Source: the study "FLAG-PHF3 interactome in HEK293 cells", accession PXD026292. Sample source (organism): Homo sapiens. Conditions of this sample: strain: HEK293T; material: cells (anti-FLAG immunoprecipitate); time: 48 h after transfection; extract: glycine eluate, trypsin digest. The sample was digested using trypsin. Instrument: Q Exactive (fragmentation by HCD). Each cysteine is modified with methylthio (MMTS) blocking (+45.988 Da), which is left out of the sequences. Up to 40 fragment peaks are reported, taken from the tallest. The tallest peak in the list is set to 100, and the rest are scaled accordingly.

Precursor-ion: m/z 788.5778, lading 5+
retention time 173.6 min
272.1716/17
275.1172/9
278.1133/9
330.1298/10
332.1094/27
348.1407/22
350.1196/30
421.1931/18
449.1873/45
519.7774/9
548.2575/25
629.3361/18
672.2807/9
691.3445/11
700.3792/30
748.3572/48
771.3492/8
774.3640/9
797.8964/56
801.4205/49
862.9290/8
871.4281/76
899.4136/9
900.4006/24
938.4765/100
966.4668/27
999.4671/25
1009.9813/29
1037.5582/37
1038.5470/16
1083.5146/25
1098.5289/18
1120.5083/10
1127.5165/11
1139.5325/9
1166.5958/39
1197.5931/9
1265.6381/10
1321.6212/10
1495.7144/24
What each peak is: y(2) +PR at 272.1716, y(5) +QTQ at 629.3361, y(6) +A at 700.3792, y(7) +T at 801.4205, y(8) +H at 938.4765, y(9) +V at 1037.5582, y(10) +E at 1166.5958, y(13) +DDV at 1495.7144, y(13)++ at 748.3572, y(14)++ +V at 797.8964, y(15)++ +F at 871.4281, y(16)++ +W(+3.99) at 966.4668, y(17)++ +S at 1009.9813, y(18)++ +F at 1083.5146, b(3) +VTC at 350.1196, b(4) +V at 449.1873, b(5) +V at 548.2575, b(3)-H2O at 332.1094, a(4) at 421.1931, internal SW(+3.99) at 278.1133, internal VDD at 330.1298, internal CVV at 348.1407
Top candidate: VTCVVVDISKDDPEVQFSW(+3.99)FVDDVEVHTAQTQPR
Conf.: 0.90
Calculated mass: 3937.8503 Da
Error: +0.6 ppm
Intensity explained: 78%
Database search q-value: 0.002
Order not fixed by the main ion series: V1-C3, V6-Q16, D22-V24, Q30-Q32, P33-R34